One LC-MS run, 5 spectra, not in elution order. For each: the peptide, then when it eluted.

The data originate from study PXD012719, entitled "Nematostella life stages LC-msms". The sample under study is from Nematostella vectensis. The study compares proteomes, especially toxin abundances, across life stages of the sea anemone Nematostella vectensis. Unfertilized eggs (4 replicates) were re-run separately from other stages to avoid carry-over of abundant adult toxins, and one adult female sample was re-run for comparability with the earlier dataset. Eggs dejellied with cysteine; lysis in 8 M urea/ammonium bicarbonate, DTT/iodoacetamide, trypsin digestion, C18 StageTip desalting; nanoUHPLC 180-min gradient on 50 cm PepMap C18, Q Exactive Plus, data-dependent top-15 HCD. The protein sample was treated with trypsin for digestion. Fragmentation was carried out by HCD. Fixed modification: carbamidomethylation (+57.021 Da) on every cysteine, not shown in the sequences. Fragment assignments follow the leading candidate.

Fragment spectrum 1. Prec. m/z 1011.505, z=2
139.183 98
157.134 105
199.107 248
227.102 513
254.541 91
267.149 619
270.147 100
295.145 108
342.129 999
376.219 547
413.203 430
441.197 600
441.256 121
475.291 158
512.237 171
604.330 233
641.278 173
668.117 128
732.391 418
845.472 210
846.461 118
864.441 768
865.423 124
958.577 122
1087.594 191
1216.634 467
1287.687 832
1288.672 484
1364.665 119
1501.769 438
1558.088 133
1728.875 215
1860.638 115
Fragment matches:
y3 376.219
y4 475.291
y5 604.330
y6 732.391
y7 845.472
y9 1087.594
y10 1216.634
y11 1287.687
y13 1501.769
y15++ 864.441
b2 295.145
a2 267.149
internal-PE-CO 199.107
internal-PE 227.102
internal-PED 342.129
internal-PEDV 441.197
internal-PEDVA 512.237
internal-PEDVAE 641.278
Candidate: FFPEDVAEELIQEVTQK
Posterior probability: 99%
Could also be: none
RT: 160.8 min

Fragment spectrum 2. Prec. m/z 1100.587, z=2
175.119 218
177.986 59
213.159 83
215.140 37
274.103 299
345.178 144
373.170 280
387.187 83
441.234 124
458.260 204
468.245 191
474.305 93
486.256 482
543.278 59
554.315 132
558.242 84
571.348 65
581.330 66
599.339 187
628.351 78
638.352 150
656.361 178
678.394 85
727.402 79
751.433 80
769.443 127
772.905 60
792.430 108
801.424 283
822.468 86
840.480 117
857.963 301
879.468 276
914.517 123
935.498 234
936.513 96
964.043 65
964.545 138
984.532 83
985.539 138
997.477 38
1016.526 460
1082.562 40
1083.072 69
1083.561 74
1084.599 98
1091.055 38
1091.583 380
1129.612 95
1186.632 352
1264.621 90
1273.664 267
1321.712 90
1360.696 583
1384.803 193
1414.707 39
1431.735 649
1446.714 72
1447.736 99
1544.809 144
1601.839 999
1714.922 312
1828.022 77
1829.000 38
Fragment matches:
y1 175.119
y4 474.305
y6 678.394
y7 792.430
y8 879.468
y9 1016.526
y10 1129.612
y11 1186.632
y12 1273.664
y13 1360.696
y14 1431.735
y15 1544.809
y15++ 772.905
y16 1601.839
y16++ 801.424
y17 1714.922
y17++ 857.963
y18 1828.022
y18++ 914.517
y19++ 964.043
b3 274.103
b4 373.170
b5 486.256
b6 599.339
b7 656.361
b8 769.443
b9 840.480
b14 1321.712
y14-NH3 1414.707
b5-H2O 468.245
b6-H2O 581.330
b7-H2O 638.352
b8-H2O 751.433
b9-H2O 822.468
a4 345.178
a5 458.260
a6 571.348
parent-H2O++ 1091.583
internal-VL 213.159
y19++ iso1 964.545
Candidate: TGDVLIGLASSGIHSNGFSLVR
Posterior probability: 99%
Could also be: none
RT: 111.0 min

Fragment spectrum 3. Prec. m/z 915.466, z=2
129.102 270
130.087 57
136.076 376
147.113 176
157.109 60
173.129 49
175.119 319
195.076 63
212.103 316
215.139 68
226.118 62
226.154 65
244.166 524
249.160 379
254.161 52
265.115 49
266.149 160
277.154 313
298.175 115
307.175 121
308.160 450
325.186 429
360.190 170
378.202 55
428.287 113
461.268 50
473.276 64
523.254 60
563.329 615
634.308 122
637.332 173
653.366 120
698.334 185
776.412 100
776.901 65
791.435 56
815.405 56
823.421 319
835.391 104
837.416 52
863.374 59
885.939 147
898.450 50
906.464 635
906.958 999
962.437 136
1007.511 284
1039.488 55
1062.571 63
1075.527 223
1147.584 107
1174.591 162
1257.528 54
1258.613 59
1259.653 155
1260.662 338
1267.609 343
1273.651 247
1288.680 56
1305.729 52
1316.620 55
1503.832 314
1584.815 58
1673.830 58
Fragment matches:
y1 175.119
y4 563.329
y6 791.435
y8 1007.511
y11 1316.620
y14 1673.830
y14++ 837.416
b2 254.161
b7 823.421
b9 1039.488
b11 1267.609
b11++ 634.308
b12++ 698.334
y1-H2O 157.109
parent-H2O++ 906.464
parent-NH3++ 906.958
Candidate: RPLFHGDSEIDQLFR
Posterior probability: 99%
Could also be: none
RT: 86.4 min

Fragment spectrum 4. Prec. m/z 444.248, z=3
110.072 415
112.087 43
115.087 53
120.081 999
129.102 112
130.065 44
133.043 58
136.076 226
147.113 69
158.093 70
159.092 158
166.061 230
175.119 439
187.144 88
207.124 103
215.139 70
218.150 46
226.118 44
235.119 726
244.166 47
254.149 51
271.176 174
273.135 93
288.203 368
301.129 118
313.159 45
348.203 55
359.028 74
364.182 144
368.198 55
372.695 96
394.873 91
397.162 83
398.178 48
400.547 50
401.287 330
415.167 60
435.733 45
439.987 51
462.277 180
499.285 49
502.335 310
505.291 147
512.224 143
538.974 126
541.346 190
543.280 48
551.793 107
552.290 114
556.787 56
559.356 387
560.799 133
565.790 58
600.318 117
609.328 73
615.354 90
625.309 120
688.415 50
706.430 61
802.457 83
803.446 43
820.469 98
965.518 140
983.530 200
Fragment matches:
y1 175.119
y2 288.203
y3 401.287
y4 502.335
y5 559.356
y6 706.430
y7 820.469
y8 983.530
y9++ 560.799
y10++ 609.328
b3 348.203
b5 625.309
b5++ 313.159
y1-NH3 158.093
y2-NH3 271.176
y5-H2O 541.346
y6-H2O 688.415
y7-H2O 802.457
y7-NH3 803.446
y8-H2O 965.518
y9-H2O++ 551.793
y9-NH3++ 552.290
y10-H2O++ 600.318
internal-TL-CO 187.144
internal-PH-CO 207.124
internal-TL 215.139
internal-PH 235.119
internal-HY-CO 273.135
internal-HY 301.129
internal-PHYN 512.224
H immonium 110.072
R-NH3 immonium 112.087
F immonium 120.081
Y immonium 136.076
Candidate: IPHYNFGTLLR
Posterior probability: 99%
Could also be: none
RT: 84.9 min

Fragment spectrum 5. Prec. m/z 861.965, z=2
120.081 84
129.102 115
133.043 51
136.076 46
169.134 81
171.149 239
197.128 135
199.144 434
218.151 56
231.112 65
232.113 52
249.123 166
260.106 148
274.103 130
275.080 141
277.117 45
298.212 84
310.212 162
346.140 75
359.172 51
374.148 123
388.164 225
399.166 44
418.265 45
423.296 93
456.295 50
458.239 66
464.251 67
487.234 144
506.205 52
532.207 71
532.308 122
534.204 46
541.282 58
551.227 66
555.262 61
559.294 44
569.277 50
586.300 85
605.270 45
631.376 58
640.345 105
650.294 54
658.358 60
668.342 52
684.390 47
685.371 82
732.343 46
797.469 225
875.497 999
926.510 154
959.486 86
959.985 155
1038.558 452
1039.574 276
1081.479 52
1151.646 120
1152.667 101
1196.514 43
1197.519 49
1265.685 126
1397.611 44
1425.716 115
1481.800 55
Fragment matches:
y2 218.151
y4 418.265
y5 532.308
y6 631.376
y8 875.497
y9 1038.558
y10 1151.646
y11 1265.685
y12 1425.716
b2 199.144
b3 298.212
b4 458.239
b6 685.371
y1-H2O 129.102
b5-NH3 555.262
b6-NH3 668.342
a2 171.149
internal-VC-CO 232.113
internal-VC 260.106
internal-CN 275.080
internal-VVC 359.172
internal-VCN 374.148
internal-CNL 388.164
internal-VCNL 487.234
internal-CNLY 551.227
internal-PFVNTV 658.358
F immonium 120.081
C(cam) immonium 133.043
Y immonium 136.076
Candidate: VVVCNLYPFVNTVAK
Posterior probability: 99%
Could also be: none
RT: 104.8 min